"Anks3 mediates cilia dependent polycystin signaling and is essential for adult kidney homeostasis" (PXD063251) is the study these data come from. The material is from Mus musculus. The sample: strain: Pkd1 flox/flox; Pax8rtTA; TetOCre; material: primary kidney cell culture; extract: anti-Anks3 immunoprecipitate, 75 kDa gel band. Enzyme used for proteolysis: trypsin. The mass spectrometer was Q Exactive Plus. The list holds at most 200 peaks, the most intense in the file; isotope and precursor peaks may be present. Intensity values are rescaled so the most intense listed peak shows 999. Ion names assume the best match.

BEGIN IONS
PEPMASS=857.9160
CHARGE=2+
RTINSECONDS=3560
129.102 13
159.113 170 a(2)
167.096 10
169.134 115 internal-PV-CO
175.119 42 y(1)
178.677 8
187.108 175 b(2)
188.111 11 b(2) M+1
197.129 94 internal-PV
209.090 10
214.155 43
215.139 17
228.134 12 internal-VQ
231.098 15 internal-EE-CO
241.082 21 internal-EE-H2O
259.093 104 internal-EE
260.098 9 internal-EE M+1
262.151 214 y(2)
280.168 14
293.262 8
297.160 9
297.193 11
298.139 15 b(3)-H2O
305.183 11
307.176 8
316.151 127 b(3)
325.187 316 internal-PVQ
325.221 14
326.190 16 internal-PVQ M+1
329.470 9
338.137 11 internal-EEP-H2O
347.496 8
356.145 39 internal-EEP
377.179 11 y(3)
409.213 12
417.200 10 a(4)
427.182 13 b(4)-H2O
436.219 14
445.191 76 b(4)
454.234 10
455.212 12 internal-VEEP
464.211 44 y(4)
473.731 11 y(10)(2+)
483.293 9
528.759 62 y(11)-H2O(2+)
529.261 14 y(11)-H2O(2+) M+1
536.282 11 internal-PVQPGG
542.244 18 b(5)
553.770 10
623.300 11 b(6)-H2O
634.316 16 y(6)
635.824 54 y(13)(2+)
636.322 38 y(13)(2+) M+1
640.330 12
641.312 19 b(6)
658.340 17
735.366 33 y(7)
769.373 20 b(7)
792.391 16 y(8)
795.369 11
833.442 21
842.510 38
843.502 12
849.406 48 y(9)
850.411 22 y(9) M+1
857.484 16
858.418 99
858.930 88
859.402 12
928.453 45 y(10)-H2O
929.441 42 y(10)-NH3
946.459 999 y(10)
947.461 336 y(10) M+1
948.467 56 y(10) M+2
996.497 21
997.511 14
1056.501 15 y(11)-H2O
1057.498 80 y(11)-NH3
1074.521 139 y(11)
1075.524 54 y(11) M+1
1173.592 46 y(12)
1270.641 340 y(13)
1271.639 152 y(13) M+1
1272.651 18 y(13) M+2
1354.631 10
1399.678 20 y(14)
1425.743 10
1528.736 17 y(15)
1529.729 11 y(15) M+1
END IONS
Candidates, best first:
  SVEEPVQPGGTGLSDSR (confident)
Formula: C70H115N21O29; Monoisotopic mass: 1713.8170 Da; Mass error: +0.3 ppm; Bond coverage: 14 of 16; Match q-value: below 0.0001; Protein match: Kinesin light chain (Klc2, Q91YS4); Protein positions: 586-602; Organism: Mus musculus; Order not shown by the fragments: S1-V2, G12-L13